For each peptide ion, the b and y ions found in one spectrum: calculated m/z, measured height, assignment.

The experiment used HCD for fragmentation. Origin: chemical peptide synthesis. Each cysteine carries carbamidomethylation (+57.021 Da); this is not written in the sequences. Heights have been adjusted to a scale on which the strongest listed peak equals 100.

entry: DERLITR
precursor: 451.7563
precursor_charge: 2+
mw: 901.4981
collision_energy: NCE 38
mz: [175.119, 245.077, 276.167, 329.722, 389.251, 394.243, 401.178, 502.335, 514.262, 627.346, 728.394]
intensity: [40, 11, 21, 24, 27, 100, 16, 43, 17, 13, 4]
ion: ["y1", "b2", "y2", "y5^2", "y3", "y6^2", "b3", "y4", "b4", "b5", "b6"]

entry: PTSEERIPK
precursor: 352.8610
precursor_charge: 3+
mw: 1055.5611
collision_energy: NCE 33
mz: [147.113, 199.108, 244.166, 321.700, 350.667, 407.209, 429.738, 480.261, 513.351, 642.393, 700.326, 771.436, 858.468]
intensity: [62, 22, 98, 12, 100, 7, 47, 13, 19, 84, 21, 82, 84]
ion: ["y1", "b2", "y2", "y5^2", "b6^2", "b7^2", "y7^2", "y8^2", "y4", "y5", "b6", "y6", "y7"]

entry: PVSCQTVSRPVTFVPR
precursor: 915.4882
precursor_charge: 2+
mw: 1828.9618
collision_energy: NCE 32
mz: [175.119, 197.128, 272.172, 284.160, 371.240, 444.191, 518.309, 572.250, 619.356, 656.838, 673.297, 693.896, 730.372, 779.906, 815.477, 817.428, 866.962, 1015.499, 1211.620, 1459.736, 1558.805, 1655.857]
intensity: [64, 46, 89, 22, 21, 11, 17, 16, 22, 35, 16, 13, 23, 23, 100, 22, 10, 31, 13, 15, 36, 12]
ion: ["y1", "b2", "y2", "b3", "y3", "b4", "y4", "b5", "y5", "b12^2", "b6", "y12^2", "b13^2", "b14^2", "y7", "y14^2", "y15^2", "b9", "b11", "b13", "b14", "b15"]

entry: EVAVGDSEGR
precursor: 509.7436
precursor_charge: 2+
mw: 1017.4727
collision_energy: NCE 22
mz: [229.118, 232.140, 300.155, 360.170, 361.183, 395.688, 399.224, 445.222, 448.215, 563.242, 620.263, 719.332, 790.369]
intensity: [22, 3, 21, 12, 2, 14, 9, 1, 8, 8, 100, 19, 33]
ion: ["b2", "y2", "b3", "y7^2", "y3", "y8^2", "b4", "y9^2", "y4", "y5", "y6", "y7", "y8"]

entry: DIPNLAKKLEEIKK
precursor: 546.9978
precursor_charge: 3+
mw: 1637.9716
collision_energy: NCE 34
mz: [147.113, 229.118, 275.208, 380.234, 388.292, 444.282, 508.329, 517.334, 543.848, 600.390, 646.377, 657.411, 705.938, 759.461, 887.556, 1015.651, 1086.688]
intensity: [17, 17, 11, 1, 5, 2, 2, 3, 5, 9, 4, 15, 100, 4, 4, 3, 3]
ion: ["y1", "b2", "y2", "y6^2", "y3", "y7^2", "y8^2", "y4", "y9^2", "y10^2", "y5", "y11^2", "y12^2", "y6", "y7", "y8", "y9"]

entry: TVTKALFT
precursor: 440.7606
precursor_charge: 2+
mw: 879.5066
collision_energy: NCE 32
mz: [120.066, 201.123, 267.134, 501.303, 579.350, 614.387, 680.398]
intensity: [100, 67, 31, 17, 12, 24, 70]
ion: ["y1", "b2", "y2", "b5", "y5", "b6", "y6"]

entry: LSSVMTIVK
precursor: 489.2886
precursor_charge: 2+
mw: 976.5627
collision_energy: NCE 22
mz: [147.113, 201.123, 246.181, 288.155, 359.265, 387.224, 389.231, 432.747, 460.313, 591.353, 690.422, 777.454, 864.486]
intensity: [5, 51, 3, 2, 1, 2, 5, 3, 7, 28, 13, 100, 52]
ion: ["y1", "b2", "y2", "b3", "y3", "b4", "y7^2", "y8^2", "y4", "y5", "y6", "y7", "y8"]

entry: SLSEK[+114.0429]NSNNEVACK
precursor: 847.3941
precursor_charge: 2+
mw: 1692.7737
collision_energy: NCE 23
mz: [147.113, 201.123, 288.155, 307.143, 378.181, 417.198, 477.249, 606.292, 639.299, 659.336, 703.820, 720.334, 747.336, 773.379, 803.878, 834.377, 860.411, 921.409, 974.454, 1035.452, 1088.497, 1217.539, 1277.590, 1316.608, 1387.645, 1493.665, 1547.675]
intensity: [7, 5, 3, 24, 44, 3, 13, 6, 22, 20, 19, 9, 100, 13, 5, 10, 6, 21, 5, 40, 4, 7, 13, 27, 12, 4, 6]
ion: ["y1", "b2", "b3", "y2", "y3", "b4", "y4", "y5", "y10^2", "b5", "y11^2", "y6", "y12^2", "b6", "y13^2", "y7", "b7", "y8", "b8", "y9", "b9", "b10", "y10", "b11", "b12", "y12", "b13"]

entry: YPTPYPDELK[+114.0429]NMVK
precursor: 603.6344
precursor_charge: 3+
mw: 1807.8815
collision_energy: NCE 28
mz: [147.113, 246.181, 261.123, 362.171, 367.205, 377.222, 423.747, 459.224, 488.268, 491.265, 545.782, 594.308, 622.287, 659.819, 675.840, 724.366, 733.403, 774.890, 782.361, 823.416, 831.895, 834.367, 846.487, 963.409, 975.529, 1076.494, 1090.556, 1187.609, 1318.631, 1447.725]
intensity: [48, 20, 52, 35, 10, 9, 24, 17, 2, 51, 2, 85, 48, 4, 20, 100, 86, 64, 7, 31, 7, 38, 27, 44, 15, 15, 14, 45, 3, 3]
ion: ["y1", "y2", "b2", "b3", "y5^2", "y3", "y6^2", "b4", "y7^2", "y4", "y8^2", "y9^2", "b5", "b10^2", "y10^2", "y11^2", "y5", "y12^2", "b12^2", "y13^2", "b13^2", "b7", "y6", "b8", "y7", "b9", "y8", "y9", "b10", "y11"]

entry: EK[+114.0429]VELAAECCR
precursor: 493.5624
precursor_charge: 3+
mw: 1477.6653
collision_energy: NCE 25
mz: [175.119, 248.094, 312.615, 335.150, 348.134, 357.195, 372.188, 383.652, 392.714, 428.232, 471.256, 495.180, 600.299, 624.223, 695.260, 713.383, 784.420, 855.457]
intensity: [11, 5, 6, 13, 27, 3, 6, 6, 10, 5, 7, 77, 20, 75, 100, 36, 36, 12]
ion: ["y1", "y3^2", "y4^2", "y2", "y5^2", "b5^2", "b2", "y6^2", "b6^2", "b7^2", "b3", "y3", "b4", "y4", "y5", "b5", "b6", "b7"]

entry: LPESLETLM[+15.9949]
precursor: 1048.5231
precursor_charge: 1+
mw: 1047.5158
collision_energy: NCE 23
mz: [166.053, 211.144, 279.137, 340.187, 380.185, 427.219, 509.228, 540.303, 622.312, 669.345, 709.344, 770.393, 838.386, 883.477, 935.439]
intensity: [3, 1, 4, 3, 7, 8, 11, 20, 8, 72, 11, 62, 3, 100, 12]
ion: ["y1", "b2", "y2", "b3", "y3", "b4", "y4", "b5", "y5", "b6", "y6", "b7", "y7", "b8", "y8"]

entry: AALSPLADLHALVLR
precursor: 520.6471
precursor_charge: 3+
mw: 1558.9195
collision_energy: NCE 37
mz: [143.081, 175.119, 256.166, 288.203, 343.198, 354.729, 387.271, 411.271, 440.250, 468.785, 500.355, 504.303, 560.846, 571.393, 609.372, 652.888, 708.452, 821.536, 936.562, 1007.600, 1120.684, 1217.736]
intensity: [52, 26, 25, 12, 12, 40, 17, 28, 1, 15, 38, 60, 45, 100, 72, 21, 99, 56, 63, 97, 36, 8]
ion: ["b2", "y1", "b3", "y2", "b4", "y6^2", "y3", "y7^2", "b5", "y8^2", "y4", "y9^2", "y10^2", "y5", "y11^2", "y12^2", "y6", "y7", "y8", "y9", "y10", "y11"]

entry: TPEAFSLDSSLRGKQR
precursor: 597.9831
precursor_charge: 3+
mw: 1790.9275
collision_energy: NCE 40
mz: [175.119, 199.108, 303.178, 328.150, 379.243, 399.187, 466.275, 488.294, 523.789, 580.331, 623.847, 644.395, 697.381, 732.900, 797.421, 845.947]
intensity: [70, 69, 8, 18, 2, 6, 100, 21, 16, 14, 49, 3, 54, 79, 56, 6]
ion: ["y1", "b2", "y2", "b3", "y6^2", "b4", "y8^2", "y4", "y9^2", "y10^2", "y11^2", "y5", "y12^2", "y13^2", "y14^2", "y15^2"]